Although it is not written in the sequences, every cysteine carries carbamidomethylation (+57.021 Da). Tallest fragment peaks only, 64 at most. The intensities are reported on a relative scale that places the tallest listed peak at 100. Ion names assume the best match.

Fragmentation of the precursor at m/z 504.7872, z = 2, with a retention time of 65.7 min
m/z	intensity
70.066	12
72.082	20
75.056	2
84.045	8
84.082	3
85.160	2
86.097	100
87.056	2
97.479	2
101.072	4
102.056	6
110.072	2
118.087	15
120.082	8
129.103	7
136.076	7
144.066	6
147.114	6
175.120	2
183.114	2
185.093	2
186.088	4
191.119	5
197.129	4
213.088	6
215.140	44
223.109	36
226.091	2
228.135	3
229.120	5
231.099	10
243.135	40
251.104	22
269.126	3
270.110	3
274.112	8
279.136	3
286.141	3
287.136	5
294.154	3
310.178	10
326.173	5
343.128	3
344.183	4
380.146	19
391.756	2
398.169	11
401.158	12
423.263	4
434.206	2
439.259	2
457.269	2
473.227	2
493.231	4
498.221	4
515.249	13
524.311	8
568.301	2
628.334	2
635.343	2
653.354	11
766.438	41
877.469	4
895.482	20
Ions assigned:
  147.114 y1
  310.178 y2
  423.263 y3
  524.311 y4
  653.354 y5
  766.438 y6
  895.482 y7
  243.135 b2
  129.103 y1-H2O
  635.343 y5-H2O
  877.469 y7-H2O
  568.301 b5-H2O
  215.140 a2
  213.088 internal ET-H2O
  231.099 internal ET
  326.173 internal IET-H2O
  344.183 internal IET
  457.269 internal IETL
  473.227 internal EIET
  84.045 E-H2O immonium
  84.082 K-NH3 immonium
  86.097 L/I immonium
  102.056 E immonium
  136.076 Y immonium
Peptide: IEIETLYK [0.99]
Modifications: none
Measured neutral mass: 1007.560 Da

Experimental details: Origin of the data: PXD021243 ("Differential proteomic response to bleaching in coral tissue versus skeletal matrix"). Conditions of this sample: organism: Montipora capitata; material: skeletal matrix; treatment: non-bleached. Digestion was done with trypsin. Fragmentation: HCD; instrument: Q Exactive.